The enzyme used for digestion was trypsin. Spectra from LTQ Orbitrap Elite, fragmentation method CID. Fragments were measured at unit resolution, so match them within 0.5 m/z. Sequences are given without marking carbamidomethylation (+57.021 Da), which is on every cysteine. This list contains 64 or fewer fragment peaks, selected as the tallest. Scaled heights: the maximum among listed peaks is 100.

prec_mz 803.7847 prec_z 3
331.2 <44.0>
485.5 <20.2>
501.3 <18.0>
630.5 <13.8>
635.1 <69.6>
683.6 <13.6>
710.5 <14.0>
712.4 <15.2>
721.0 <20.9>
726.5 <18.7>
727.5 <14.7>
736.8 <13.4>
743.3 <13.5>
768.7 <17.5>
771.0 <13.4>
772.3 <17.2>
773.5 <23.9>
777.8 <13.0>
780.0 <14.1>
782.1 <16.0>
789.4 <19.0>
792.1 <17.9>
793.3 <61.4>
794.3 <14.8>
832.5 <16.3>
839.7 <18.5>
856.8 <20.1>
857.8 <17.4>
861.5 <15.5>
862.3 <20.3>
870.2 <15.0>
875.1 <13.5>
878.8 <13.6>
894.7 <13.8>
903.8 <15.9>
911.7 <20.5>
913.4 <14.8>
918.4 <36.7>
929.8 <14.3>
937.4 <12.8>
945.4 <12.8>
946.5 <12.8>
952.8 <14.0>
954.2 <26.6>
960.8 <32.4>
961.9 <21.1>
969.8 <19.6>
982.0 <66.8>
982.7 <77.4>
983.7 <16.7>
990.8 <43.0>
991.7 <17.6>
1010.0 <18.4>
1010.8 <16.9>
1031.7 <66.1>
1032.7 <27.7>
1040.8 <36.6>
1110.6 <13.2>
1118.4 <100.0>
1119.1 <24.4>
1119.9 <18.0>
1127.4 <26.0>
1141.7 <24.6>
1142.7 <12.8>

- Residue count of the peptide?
  Length: 22 residues.

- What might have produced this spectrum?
  CGIVGAIAQRDVAEILLEGLRR (prob. 0.90) / CGIVGAVAQRDIAEILIEGLRR (prob. 0.10)

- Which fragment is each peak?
  b21++ = 1118.4 | y11++ = 635.1 | y2 or b3 = 331.2 | y18++ = 990.8 | b11 = 1141.7 | b14++ = 721.0 | y8++ = 485.5 | y7 = 856.8 | y8 = 969.8 | y6-NH3 = 726.5 | y4 = 501.3 | y15++ = 870.2 | y5 = 630.5 | y6 = 743.3 | b15++ = 777.8 | b11 isotope = 1142.7

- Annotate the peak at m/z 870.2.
  m/z 870.2 is due to y15++, that is, the last 15 residues (AQRDVAEILLEGLRR), charge 2+.

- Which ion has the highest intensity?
  m/z 1118.4, ion b21++, the first 21 residues (CGIVGAIAQRDVAEILLEGLR), charge 2+.